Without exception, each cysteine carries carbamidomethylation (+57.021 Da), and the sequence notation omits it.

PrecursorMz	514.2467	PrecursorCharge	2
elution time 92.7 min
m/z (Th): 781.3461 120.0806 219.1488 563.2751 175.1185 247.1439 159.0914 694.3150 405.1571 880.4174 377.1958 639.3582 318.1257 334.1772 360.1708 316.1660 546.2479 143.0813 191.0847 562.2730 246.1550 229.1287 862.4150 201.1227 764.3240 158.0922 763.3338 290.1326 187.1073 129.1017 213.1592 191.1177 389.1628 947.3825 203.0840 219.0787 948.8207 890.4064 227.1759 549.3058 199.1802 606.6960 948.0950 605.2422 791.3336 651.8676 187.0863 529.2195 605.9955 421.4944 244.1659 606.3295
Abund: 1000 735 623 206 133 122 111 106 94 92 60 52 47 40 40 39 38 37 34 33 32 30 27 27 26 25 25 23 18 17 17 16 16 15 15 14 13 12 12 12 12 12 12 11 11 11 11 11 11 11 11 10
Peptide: FVSMWMAR
Confidence in the match: confident, 99%
Other contenders: n/a
Modified residues: none
Theoretical neutral mass: 1026.4779 Da
Source protein: Membralin (TMEM259, Q4ZIN3)
Taxon: Homo sapiens
Observed mass: 1026.479 Da
Residues the ladder does not order: none
Peaks accounted for: 781.3461 y6, 120.0806 immonium F, 219.1488 a2, 563.2751 y4, 175.1185 y1, 247.1439 b2, 159.0914 immonium W, 694.3150 y5, 405.1571 internal SMW, 880.4174 y7, 377.1958 y3, 318.1257 internal MW, 334.1772 b3, 360.1708 y3-NH3, 316.1660 b3-H2O, 546.2479 y4-NH3, 191.0847 internal SM-CO, 246.1550 y2, 229.1287 y2-NH3, 764.3240 b6-H2O, 158.0922 y1-NH3, 763.3338 y6-H2O, 290.1326 internal MW-CO, 187.1073 internal VS, 389.1628 internal WMA, 203.0840 internal MA, 219.0787 internal SM

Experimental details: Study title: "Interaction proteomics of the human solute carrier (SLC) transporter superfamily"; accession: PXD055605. The analysed material came from Homo sapiens. Sample details: strain: HEK 293 Jump In T-REx; material: cells; genotype: overexpression of strep-HA-tagged SLC15A3; treatment: doxycycline induction; dose: 1 µg/mL doxycycline; time: 24 h induction; medium: high-glucose DMEM with 10% FBS; extract: StrepTactin affinity purification. Digestion: trypsin. Precursors were fragmented using HCD; instrument: Q Exactive.